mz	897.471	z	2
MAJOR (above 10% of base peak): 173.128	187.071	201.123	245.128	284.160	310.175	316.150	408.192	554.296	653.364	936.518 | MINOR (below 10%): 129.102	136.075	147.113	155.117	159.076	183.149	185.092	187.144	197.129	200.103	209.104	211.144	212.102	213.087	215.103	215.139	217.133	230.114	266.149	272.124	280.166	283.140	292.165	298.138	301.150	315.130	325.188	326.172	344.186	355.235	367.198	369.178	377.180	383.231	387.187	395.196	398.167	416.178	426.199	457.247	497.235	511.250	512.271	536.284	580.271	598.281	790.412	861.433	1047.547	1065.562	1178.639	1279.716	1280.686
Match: TVDAQTLEPSVVPFYK 99%
Formula: C83H128N18O26; Monoisotopic mass: 1792.9247 Da; Matched intensity: 85%; Cleavages seen: 11 of 15; Neutral mass: 1792.927 Da; Order not fixed by the main ion series: T1-V2, Q5-T6, P9-V11
What each peak is: 147.113: y1 | 310.175: y2 | 457.247: y3 | 554.296: y4 | 653.364: y5 | 936.518: y8 | 1065.562: y9 | 1178.639: y10 | 201.123: b2 | 316.150: b3 | 387.187: b4 | 129.102: y1-H2O | 292.165: y2-H2O | 536.284: y4-H2O | 1047.547: y9-H2O | 298.138: b3-H2O | 369.178: b4-H2O | 497.235: b5-H2O | 598.281: b6-H2O | 173.128: a2 | 159.076: internal-DA-CO | 185.092: internal-PS | 187.071: internal-DA | 187.144: internal-TL-CO | 197.129: internal-VP | 200.103: internal-AQ | 212.102: internal-QT-H2O | 215.103: internal-VD | 215.139: internal-TL | 217.133: internal-PF-CO | 230.114: internal-QT | 245.128: internal-PF | 266.149: internal-PSV-H2O | 283.140: internal-AQT-H2O | 284.160: internal-PSV | 301.150: internal-AQT | 315.130: internal-DAQ | 383.231: internal-PSVV | 408.192: internal-PFY | 416.178: internal-DAQT | 136.075: immonium Y

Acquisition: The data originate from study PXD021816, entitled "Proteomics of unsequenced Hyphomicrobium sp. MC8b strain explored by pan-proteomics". The sample comes from Hyphomicrobium sp. MC8b. Experimental condition: strain: MC8b; material: cells; medium: mineral minimal medium; time: exponential phase; genome: PRJEB40967. The peptides come from proteins digested with trypsin. Instrument used: Q Exactive HF.